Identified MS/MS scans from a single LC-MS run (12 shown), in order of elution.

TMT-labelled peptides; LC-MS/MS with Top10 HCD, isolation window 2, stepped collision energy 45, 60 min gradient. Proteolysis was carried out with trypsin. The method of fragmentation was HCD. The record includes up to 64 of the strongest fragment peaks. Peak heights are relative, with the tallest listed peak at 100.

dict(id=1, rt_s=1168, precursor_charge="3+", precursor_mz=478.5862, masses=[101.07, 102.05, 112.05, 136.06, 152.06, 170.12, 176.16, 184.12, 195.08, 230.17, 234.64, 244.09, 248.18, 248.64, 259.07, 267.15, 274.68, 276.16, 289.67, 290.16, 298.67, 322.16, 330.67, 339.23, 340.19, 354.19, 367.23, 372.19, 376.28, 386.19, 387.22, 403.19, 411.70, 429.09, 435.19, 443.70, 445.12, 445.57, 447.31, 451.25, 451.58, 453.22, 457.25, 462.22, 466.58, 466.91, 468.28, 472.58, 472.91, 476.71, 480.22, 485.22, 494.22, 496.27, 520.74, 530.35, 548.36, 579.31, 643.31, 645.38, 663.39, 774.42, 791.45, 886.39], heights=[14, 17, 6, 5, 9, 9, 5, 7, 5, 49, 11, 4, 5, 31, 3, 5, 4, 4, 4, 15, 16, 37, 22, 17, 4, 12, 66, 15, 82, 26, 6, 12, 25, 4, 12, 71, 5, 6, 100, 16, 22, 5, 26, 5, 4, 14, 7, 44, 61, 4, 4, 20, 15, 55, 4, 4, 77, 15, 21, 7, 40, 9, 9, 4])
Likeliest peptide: (tmt)-HEM(ox)QDTAK(tmt), probability 90%
Molecular formula: C54[13C]8H102N14[15N]2O20S
Fragment ions: 376.28 [y1], 447.31 [y2], 548.36 [y3], 274.68 [y3^2+], 663.39 [y4], 791.45 [y5], 367.23 [b1], 184.12 [b1^2+], 496.27 [b2], 248.64 [b2^2+], 643.31 [b3], 322.16 [b3^2+], 386.19 [b4^2+], 886.39 [b5], 443.70 [b5^2+], 494.22 [b6^2+], 530.35 [y3-18], 645.38 [y4-18], 774.42 [y5-17], 387.22 [y5-18^2+], 579.31 [b3-64], 435.19 [b5-17^2+], 485.22 [b6-18^2+], 520.74 [b7-18^2+], 339.23 [a1], 468.28 [a2], 457.25 [p-64^3+], 472.58 [p-18^3+], 472.91 [p-17^3+], 244.09 [int. QD], 101.07 [imm(Q)], 102.05 [imm(E)], 230.17 [whole tag]

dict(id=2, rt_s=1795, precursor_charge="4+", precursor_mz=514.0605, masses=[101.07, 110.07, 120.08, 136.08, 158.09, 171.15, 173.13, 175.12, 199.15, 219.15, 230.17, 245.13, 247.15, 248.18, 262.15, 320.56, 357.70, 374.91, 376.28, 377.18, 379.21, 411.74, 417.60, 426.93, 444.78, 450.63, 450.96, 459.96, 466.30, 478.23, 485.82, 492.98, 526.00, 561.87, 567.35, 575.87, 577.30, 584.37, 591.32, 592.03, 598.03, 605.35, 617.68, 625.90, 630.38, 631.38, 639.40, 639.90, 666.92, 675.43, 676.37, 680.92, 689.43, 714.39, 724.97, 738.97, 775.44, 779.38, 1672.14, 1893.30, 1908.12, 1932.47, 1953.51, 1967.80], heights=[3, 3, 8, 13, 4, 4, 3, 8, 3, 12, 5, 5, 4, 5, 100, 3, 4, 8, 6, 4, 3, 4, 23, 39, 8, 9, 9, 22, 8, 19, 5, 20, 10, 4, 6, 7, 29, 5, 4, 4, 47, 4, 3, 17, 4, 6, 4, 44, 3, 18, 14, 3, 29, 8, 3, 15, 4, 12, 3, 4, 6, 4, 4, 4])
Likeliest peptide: (tmt)-K(tmt)RPFYQVVVTDSR, probability 99%
Molecular formula: C88[13C]8H155N23[15N]2O24
Fragment ions: 175.12 [y1], 262.15 [y2], 377.18 [y3], 478.23 [y4], 577.30 [y5], 676.37 [y6], 775.44 [y7], 575.87 [b5^2+], 639.90 [b6^2+], 426.93 [b6^3+], 689.43 [b7^2+], 459.96 [b7^3+], 738.97 [b8^2+], 492.98 [b8^3+], 526.00 [b9^3+], 598.03 [b11^3+], 158.09 [y1-17], 245.13 [y2-17], 379.21 [y7-18^2+], 485.82 [b4-17^2+], 567.35 [b5-17^2+], 631.38 [b6-17^2+], 680.92 [b7-17^2+], 171.15 [int. VV-28], 199.15 [int. VV], 101.07 [imm(Q)], 120.08 [imm(F)], 136.08 [imm(Y)], 230.17 [whole tag]

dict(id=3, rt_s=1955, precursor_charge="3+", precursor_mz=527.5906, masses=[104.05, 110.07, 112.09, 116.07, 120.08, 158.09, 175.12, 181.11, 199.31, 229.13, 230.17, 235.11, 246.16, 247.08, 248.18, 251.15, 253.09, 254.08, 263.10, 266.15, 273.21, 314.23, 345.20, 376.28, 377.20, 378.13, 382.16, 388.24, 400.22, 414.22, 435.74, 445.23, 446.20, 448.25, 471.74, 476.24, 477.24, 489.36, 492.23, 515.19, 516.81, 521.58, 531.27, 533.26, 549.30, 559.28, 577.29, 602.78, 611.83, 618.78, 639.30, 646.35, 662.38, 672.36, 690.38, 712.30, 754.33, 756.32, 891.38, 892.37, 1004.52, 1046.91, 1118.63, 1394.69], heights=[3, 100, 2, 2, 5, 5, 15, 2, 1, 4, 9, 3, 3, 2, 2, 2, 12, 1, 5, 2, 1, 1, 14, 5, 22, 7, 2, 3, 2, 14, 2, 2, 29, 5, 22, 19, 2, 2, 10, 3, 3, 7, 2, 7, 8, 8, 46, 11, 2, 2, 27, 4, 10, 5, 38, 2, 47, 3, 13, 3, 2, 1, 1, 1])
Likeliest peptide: (tmt)-DMTIHDFDMAR, probability 99%
Molecular formula: C64[13C]4H106N17[15N]O21S2
Fragment ions: 175.12 [y1], 246.16 [y2], 377.20 [y3], 492.23 [y4], 639.30 [y5], 754.33 [y6], 891.38 [y7], 446.20 [y7^2+], 345.20 [b1], 476.24 [b2], 577.29 [b3], 690.38 [b4], 414.22 [b5^2+], 471.74 [b6^2+], 602.78 [b8^2+], 158.09 [y1-17], 229.13 [y2-17], 559.28 [b3-18], 672.36 [b4-18], 448.25 [a2], 549.30 [a3], 662.38 [a4], 521.58 [p-18^3+], 235.11 [int. DF-28], 247.08 [int. DM], 251.15 [int. IH], 253.09 [int. HD], 263.10 [int. DF], 378.13 [int. DFD], 515.19 [int. HDFD], 104.05 [imm(M)], 110.07 [imm(H)], 112.09 [imm(R-17)], 120.08 [imm(F)], 230.17 [whole tag]

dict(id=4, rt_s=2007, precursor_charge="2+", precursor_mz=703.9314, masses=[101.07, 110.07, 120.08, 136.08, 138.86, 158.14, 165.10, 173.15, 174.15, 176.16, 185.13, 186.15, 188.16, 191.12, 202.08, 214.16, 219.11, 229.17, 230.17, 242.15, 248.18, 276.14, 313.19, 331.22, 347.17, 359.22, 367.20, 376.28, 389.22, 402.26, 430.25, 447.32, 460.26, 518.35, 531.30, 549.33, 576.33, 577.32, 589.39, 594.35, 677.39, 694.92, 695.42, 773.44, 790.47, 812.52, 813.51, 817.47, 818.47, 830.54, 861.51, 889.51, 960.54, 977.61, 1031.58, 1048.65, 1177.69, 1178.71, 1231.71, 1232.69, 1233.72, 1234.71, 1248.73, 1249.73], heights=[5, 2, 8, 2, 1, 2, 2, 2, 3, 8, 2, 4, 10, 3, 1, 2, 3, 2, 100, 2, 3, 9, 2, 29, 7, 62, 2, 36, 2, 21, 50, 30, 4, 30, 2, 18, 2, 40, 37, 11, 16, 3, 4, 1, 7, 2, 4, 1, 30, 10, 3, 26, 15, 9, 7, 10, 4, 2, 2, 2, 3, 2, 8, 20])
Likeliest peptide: (tmt)-EAFQLAAAK(tmt), probability 99%
Molecular formula: C59[13C]8H109N13[15N]2O17
Fragment ions: 376.28 [y1], 447.32 [y2], 518.35 [y3], 589.39 [y4], 830.54 [y6], 977.61 [y7], 1048.65 [y8], 359.22 [b1], 430.25 [b2], 577.32 [b3], 818.47 [b5], 889.51 [b6], 960.54 [b7], 1031.58 [b8], 813.51 [y6-17], 331.22 [a1], 402.26 [a2], 549.33 [a3], 790.47 [a5], 861.51 [a6], 694.92 [p-18^2+], 695.42 [p-17^2+], 185.13 [int. LA], 191.12 [int. AF-28], 214.16 [int. QL-28], 219.11 [int. AF], 242.15 [int. QL], 276.14 [int. FQ], 313.19 [int. QLA], 347.17 [int. AFQ], 389.22 [int. FQL], 460.26 [int. AFQL], 101.07 [imm(Q)], 120.08 [imm(F)], 230.17 [whole tag]

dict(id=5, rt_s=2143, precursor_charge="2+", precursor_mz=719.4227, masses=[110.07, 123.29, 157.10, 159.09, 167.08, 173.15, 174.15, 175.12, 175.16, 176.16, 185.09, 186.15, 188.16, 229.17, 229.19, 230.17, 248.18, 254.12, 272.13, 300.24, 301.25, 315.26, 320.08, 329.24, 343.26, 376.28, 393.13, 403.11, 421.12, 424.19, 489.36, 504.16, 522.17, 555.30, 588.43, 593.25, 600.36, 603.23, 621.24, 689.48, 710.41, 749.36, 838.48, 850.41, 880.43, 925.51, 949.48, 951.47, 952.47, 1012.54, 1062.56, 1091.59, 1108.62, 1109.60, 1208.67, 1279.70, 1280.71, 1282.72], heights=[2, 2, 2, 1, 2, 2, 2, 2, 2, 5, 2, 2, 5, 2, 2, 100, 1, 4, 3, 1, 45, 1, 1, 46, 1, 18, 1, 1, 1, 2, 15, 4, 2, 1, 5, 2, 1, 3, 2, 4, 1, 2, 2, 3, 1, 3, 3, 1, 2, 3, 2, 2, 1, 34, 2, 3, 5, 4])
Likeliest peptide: [+229.1629]-VPSSC[+45.9877]TVLK[+229.1629], probability 90%
Fragment ions: 376.28 [y1], 489.36 [y2], 588.43 [y3], 689.48 [y4], 838.48 [y5], 925.51 [y6], 1012.54 [y7], 1109.60 [y8], 555.30 [y8^2+], 329.24 [b1], 600.36 [b4], 749.36 [b5], 850.41 [b6], 949.48 [b7], 1062.56 [b8], 1091.59 [y8-18], 301.25 [a1], 710.41 [p-18^2+], 157.10 [int. PS-28], 167.08 [int. PS-18], 185.09 [int. PS], 254.12 [int. PSS-18], 272.13 [int. PSS], 421.12 [int. PSSC[+45.9877]], 522.17 [int. PSSC[+45.9877]T], 621.24 [int. PSSC[+45.9877]TV], 230.17 [whole tag]

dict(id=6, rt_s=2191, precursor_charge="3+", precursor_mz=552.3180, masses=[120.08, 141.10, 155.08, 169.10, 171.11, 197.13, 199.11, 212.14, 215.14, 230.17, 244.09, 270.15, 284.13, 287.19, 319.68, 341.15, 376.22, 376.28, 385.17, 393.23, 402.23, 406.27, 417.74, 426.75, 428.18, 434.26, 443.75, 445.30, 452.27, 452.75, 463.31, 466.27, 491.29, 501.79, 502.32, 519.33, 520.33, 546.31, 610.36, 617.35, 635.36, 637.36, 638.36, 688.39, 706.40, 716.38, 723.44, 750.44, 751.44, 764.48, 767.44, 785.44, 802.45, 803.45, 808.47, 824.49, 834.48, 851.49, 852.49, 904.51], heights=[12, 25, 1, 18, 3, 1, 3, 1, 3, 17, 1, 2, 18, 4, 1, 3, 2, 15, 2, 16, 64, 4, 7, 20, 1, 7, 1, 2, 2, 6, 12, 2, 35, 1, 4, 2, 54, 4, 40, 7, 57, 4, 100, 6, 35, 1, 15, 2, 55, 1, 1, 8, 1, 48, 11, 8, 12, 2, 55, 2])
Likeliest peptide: (tmt)-GFGFITPADGSK(tmt), probability 99%
Molecular formula: C71[13C]8H121N15[15N]2O21
Fragment ions: 376.28 [y1], 463.31 [y2], 520.33 [y3], 635.36 [y4], 706.40 [y5], 803.45 [y6], 402.23 [y6^2+], 904.51 [y7], 452.75 [y7^2+], 287.19 [b1], 434.26 [b2], 491.29 [b3], 638.36 [b4], 751.44 [b5], 852.49 [b6], 445.30 [y2-18], 502.32 [y3-18], 617.35 [y4-18], 688.39 [y5-18], 785.44 [y6-18], 393.23 [y6-18^2+], 443.75 [y7-18^2+], 834.48 [b6-18], 406.27 [a2], 610.36 [a4], 723.44 [a5], 824.49 [a6], 546.31 [p-18^3+], 141.10 [int. PA-28], 169.10 [int. PA], 171.11 [int. TP-28], 197.13 [int. IT-18], 199.11 [int. TP], 215.14 [int. IT], 244.09 [int. ADG], 270.15 [int. TPA], 284.13 [int. PAD], 341.15 [int. PADG], 385.17 [int. TPAD], 428.18 [int. PADGS], 120.08 [imm(F)], 230.17 [whole tag]

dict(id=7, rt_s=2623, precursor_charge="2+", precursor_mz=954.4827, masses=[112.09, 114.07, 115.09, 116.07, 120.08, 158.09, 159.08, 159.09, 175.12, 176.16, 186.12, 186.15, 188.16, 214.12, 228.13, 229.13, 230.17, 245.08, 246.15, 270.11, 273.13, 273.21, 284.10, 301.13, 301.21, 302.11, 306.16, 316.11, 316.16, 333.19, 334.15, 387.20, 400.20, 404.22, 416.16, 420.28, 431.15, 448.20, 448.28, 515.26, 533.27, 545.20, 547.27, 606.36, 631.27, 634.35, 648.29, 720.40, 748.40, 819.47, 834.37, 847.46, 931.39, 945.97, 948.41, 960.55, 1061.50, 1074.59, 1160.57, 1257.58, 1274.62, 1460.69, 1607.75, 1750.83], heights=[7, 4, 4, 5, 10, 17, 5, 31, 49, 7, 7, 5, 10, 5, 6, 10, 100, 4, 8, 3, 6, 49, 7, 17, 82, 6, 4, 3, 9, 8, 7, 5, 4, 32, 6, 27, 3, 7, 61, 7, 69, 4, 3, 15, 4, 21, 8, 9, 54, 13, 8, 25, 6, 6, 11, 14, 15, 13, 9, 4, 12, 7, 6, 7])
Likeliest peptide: (tmt)-AFWNVLNWDEASAR, probability 90%
Molecular formula: C85[13C]4H127N22[15N]O24
Fragment ions: 175.12 [y1], 246.15 [y2], 333.19 [y3], 404.22 [y4], 533.27 [y5], 648.29 [y6], 834.37 [y7], 948.41 [y8], 1061.50 [y9], 1160.57 [y10], 1274.62 [y11], 1460.69 [y12], 1607.75 [y13], 301.21 [b1], 448.28 [b2], 634.35 [b3], 748.40 [b4], 847.46 [b5], 960.55 [b6], 1074.59 [b7], 158.09 [y1-17], 229.13 [y2-17], 316.16 [y3-17], 387.20 [y4-17], 515.26 [y5-18], 631.27 [y6-17], 931.39 [y8-17], 1257.58 [y11-17], 273.21 [a1], 420.28 [a2], 606.36 [a3], 720.40 [a4], 819.47 [a5], 945.97 [p-17^2+], 159.08 [int. AS], 186.12 [int. NV-28], 214.12 [int. NV], 228.13 [int. LN], 245.08 [int. DE], 273.13 [int. WN-28], 301.13 [int. WN], 302.11 [int. WD], 306.16 [int. FW-28], 316.11 [int. DEA], 334.15 [int. FW], 400.20 [int. WNV], 416.16 [int. NWD], 431.15 [int. WDE], 448.20 [int. FWN], 545.20 [int. NWDE], 547.27 [int. FWNV], 112.09 [imm(R-17)], 120.08 [imm(F)], 159.09 [imm(W)], 230.17 [whole tag]

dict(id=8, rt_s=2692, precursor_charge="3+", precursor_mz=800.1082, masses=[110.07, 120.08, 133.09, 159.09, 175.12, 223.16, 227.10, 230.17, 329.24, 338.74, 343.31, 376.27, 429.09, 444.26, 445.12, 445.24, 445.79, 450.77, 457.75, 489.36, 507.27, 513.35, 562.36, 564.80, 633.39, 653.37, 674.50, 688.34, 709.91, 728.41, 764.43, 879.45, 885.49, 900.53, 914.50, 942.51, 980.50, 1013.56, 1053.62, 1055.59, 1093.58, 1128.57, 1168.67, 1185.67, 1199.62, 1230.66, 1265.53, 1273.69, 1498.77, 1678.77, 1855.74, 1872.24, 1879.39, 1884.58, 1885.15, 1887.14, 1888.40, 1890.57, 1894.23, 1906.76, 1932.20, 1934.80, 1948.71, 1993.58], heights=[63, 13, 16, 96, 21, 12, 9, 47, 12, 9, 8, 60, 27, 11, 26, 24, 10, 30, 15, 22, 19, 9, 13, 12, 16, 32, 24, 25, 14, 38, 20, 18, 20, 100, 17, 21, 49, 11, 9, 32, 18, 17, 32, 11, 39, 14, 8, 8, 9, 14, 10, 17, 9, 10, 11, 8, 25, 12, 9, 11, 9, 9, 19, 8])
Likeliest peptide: (tmt)-VVGDQWVDAWLPENALK(tmt), probability 90%
Molecular formula: C106[13C]8H174N24[15N]2O30
Fragment ions: 376.27 [y1], 489.36 [y2], 900.53 [y6], 450.77 [y6^2+], 329.24 [b1], 728.41 [b5], 914.50 [b6], 1013.56 [b7], 1128.57 [b8], 1199.62 [b9], 1498.77 [b11], 159.09 [imm(W)], 230.17 [whole tag]

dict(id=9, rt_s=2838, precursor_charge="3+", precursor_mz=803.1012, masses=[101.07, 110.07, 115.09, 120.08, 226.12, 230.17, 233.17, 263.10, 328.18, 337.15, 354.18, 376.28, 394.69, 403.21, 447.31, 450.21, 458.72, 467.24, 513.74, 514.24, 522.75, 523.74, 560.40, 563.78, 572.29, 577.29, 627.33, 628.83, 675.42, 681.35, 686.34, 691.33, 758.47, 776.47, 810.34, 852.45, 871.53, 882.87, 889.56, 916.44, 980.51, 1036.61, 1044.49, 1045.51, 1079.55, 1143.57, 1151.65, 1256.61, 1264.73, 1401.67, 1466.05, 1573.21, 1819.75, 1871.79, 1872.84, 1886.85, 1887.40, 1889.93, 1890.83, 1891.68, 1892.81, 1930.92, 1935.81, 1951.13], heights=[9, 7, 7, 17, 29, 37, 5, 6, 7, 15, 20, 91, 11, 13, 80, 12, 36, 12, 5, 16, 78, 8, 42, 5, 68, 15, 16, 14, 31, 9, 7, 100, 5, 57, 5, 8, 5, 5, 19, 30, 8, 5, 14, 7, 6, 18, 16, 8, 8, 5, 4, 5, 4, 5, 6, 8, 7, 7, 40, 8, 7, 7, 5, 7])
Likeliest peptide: (tmt)-M(ox)AENPQQVIDFLTDLAK(tmt), probability 90%
Molecular formula: C101[13C]8H177N23[15N]2O33S
Fragment ions: 376.28 [y1], 447.31 [y2], 560.40 [y3], 675.42 [y4], 776.47 [y5], 889.56 [y6], 1036.61 [y7], 1151.65 [y8], 1264.73 [y9], 577.29 [b3], 691.33 [b4], 916.44 [b6], 1044.49 [b7], 1143.57 [b8], 758.47 [y5-18], 871.53 [y6-18], 627.33 [b4-64], 226.12 [int. PQ], 263.10 [int. DF], 328.18 [int. VID], 354.18 [int. PQQ], 101.07 [imm(Q)], 120.08 [imm(F)], 230.17 [whole tag]

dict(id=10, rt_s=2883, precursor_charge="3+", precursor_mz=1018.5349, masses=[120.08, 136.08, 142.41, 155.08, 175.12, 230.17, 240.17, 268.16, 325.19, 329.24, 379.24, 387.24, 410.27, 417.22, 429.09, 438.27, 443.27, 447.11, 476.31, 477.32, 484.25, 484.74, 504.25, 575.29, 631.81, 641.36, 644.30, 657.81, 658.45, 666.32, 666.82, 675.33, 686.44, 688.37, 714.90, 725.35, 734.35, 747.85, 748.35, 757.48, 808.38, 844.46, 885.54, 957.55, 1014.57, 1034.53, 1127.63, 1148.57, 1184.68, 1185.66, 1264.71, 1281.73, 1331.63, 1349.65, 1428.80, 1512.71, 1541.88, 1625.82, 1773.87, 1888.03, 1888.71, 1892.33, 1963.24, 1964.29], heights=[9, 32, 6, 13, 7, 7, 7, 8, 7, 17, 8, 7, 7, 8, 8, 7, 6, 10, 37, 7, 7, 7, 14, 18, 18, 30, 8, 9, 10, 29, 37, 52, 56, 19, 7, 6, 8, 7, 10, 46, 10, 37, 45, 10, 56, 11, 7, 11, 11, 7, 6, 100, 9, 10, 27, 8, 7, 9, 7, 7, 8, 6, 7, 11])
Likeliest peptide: [+229.1629]-VFPIAQC[+45.9877]NNSYIFPGIGLGVLASGANR, probability 90%
Fragment ions: 175.12 [y1], 417.22 [y4], 504.25 [y5], 575.29 [y6], 688.37 [y7], 844.46 [y9], 957.55 [y10], 1014.57 [y11], 1127.63 [y12], 1184.68 [y13], 1281.73 [y14], 641.36 [y14^2+], 1428.80 [y15], 714.90 [y15^2+], 1541.88 [y16], 329.24 [b1], 476.31 [b2], 686.44 [b4], 757.48 [b5], 885.54 [b6], 1034.53 [b7], 1148.57 [b8], 1349.65 [b10], 1512.71 [b11], 1625.82 [b12], 1264.71 [y14-17], 1888.03 [y19-18], 1331.63 [b10-18], 155.08 [int. PG], 268.16 [int. PGI], 325.19 [int. PGIG], 438.27 [int. PGIGL], 120.08 [imm(F)], 136.08 [imm(Y)], 230.17 [whole tag]

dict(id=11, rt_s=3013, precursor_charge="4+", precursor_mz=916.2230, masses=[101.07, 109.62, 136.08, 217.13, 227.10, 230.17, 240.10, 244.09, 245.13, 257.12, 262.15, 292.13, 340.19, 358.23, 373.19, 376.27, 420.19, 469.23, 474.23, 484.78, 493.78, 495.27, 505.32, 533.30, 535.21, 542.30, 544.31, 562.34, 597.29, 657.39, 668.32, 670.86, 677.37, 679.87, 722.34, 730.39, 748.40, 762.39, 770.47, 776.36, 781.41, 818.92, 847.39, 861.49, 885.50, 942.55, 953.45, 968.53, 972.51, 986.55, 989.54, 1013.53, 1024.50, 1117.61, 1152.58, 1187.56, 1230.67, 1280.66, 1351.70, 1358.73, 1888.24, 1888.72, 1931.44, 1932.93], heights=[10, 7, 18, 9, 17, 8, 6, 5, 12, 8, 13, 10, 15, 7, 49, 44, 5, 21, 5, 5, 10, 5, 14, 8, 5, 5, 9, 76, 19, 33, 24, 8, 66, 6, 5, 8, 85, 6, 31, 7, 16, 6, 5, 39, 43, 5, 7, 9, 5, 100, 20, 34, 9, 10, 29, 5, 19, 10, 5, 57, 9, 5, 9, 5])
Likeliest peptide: (tmt)-QWIIDTPFQPELEQAIGDAYQQLADGEK(tmt), probability 90%
Molecular formula: C160[13C]8H255N37[15N]2O52
Fragment ions: 376.27 [y1], 505.32 [y2], 562.34 [y3], 677.37 [y4], 748.40 [y5], 861.49 [y6], 989.54 [y7], 495.27 [y7^2+], 1117.61 [y8], 1280.66 [y9], 1351.70 [y10], 818.92 [y13^2+], 1152.58 [y19^2+], 358.23 [b1], 544.31 [b2], 657.39 [b3], 770.47 [b4], 885.50 [b5], 986.55 [b6], 1230.67 [b8], 1358.73 [b9], 730.39 [y5-18], 972.51 [y7-17], 968.53 [b6-18], 217.13 [int. PF-28], 227.10 [int. PE], 244.09 [int. GDA], 245.13 [int. PF], 257.12 [int. QQ], 292.13 [int. YQ], 340.19 [int. PEL], 373.19 [int. PFQ], 420.19 [int. YQQ], 469.23 [int. PELE], 474.23 [int. TPFQ], 597.29 [int. PELEQ], 668.32 [int. PELEQA], 101.07 [imm(Q)], 136.08 [imm(Y)], 230.17 [whole tag]

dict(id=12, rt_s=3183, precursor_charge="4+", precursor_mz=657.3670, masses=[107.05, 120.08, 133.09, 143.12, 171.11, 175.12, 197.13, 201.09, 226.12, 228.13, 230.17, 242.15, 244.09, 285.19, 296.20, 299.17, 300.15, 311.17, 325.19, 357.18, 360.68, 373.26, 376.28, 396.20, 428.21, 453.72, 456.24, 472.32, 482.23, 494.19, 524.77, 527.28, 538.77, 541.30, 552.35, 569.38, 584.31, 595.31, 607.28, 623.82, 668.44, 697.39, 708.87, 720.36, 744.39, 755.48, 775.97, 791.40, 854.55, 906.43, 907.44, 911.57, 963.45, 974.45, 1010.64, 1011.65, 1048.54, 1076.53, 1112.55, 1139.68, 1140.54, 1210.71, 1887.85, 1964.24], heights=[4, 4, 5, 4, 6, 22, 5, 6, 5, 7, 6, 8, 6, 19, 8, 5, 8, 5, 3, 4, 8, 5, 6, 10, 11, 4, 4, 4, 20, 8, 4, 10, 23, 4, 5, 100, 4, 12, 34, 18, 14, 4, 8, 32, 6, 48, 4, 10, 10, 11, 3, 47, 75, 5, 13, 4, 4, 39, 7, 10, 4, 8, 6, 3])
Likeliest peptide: [+229.1629]-C[+45.9877]DLIADGIIGAVAEVGVSVPVVVR, probability 90%
Fragment ions: 175.12 [y1], 373.26 [y3], 472.32 [y4], 569.38 [y5], 285.19 [y5^2+], 668.44 [y6], 755.48 [y7], 854.55 [y8], 911.57 [y9], 1010.64 [y10], 1139.68 [y11], 1210.71 [y12], 775.97 [y16^2+], 494.19 [b2], 607.28 [b3], 720.36 [b4], 791.40 [b5], 906.43 [b6], 963.45 [b7], 1076.53 [b8], 552.35 [y5-17], 1048.54 [a8], 143.12 [int. GI-28], 171.11 [int. GI], 197.13 [int. VP], 201.09 [int. AE], 228.13 [int. GAV], 242.15 [int. IGA], 244.09 [int. ADG], 296.20 [int. VPV], 299.17 [int. GAVA], 300.15 [int. IAD], 357.18 [int. IADG], 230.17 [whole tag]